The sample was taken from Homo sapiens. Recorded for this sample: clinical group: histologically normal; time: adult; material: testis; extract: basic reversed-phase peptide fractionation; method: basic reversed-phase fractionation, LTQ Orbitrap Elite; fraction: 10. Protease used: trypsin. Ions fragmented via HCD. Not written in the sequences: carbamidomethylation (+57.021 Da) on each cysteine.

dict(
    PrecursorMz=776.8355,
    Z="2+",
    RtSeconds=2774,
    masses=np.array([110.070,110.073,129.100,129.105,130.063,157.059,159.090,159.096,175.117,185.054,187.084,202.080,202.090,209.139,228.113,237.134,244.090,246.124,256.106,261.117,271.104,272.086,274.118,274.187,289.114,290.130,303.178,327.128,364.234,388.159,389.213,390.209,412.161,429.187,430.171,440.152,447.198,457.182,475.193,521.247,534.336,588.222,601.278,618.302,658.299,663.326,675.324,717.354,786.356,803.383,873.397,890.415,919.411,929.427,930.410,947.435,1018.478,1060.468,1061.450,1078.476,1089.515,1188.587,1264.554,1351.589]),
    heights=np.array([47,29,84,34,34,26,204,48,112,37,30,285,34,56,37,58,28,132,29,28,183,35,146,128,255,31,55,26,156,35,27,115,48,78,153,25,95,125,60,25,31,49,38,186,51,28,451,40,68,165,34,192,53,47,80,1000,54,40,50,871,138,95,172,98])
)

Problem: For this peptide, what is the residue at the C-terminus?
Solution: R, that is, arginine.

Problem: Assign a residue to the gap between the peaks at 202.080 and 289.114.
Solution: A gap of 87.034 fits serine (S), residue mass 87.032.

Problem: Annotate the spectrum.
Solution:
- 175.117: y(1)+ +R
- 303.178: y(2)+ +Q
- 390.209: y(3)+ +S
- 521.247: y(4)+ +M
- 618.302: y(5)+ +P
- 675.324: y(6)+ +G
- 803.383: y(7)+ +Q
- 890.415: y(8)+ +S
- 947.435: y(9)+ +G
- 1078.476: y(10)+ +M
- 1264.554: y(11)+ +W
- 1351.589: y(12)+ +S
- 202.080: b(2)+ +SN
- 289.114: b(3)+ +S
- 475.193: b(4)+ +W
- 601.278: y(5)-NH3+
- 658.299: y(6)-NH3+
- 786.356: y(7)-NH3+
- 929.427: y(9)-H2O+
- 930.410: y(9)-NH3+
- 1060.468: y(10)-H2O+
- 1061.450: y(10)-NH3+
- 185.054: b(2)-NH3+
- 271.104: b(3)-H2O+
- 272.086: b(3)-NH3+
- 457.182: b(4)-H2O+
- 588.222: b(5)-H2O+
- 261.117: a(3)+
- 447.198: a(4)+
- 246.124: internal SW-CO
- 256.106: internal SW-H2O
- 274.118: internal SW
- 388.159: internal NSW
- 159.090: Imm-W

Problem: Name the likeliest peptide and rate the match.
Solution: SNSWMGSQGPMSQR
Match confidence: almost certain, 99%
Probable second peptide in the scan: LLHVAVSDVNDDVR, 2+, precursor 776.41. Ions: y(2)+ 274.187, b(3)+ 364.234, y(3)+ 389.213, b(5)+ 534.336, y(6)+ 717.354, y(8)+ 919.411, y(9)+ 1018.478, y(10)+ 1089.515, y(11)+ 1188.587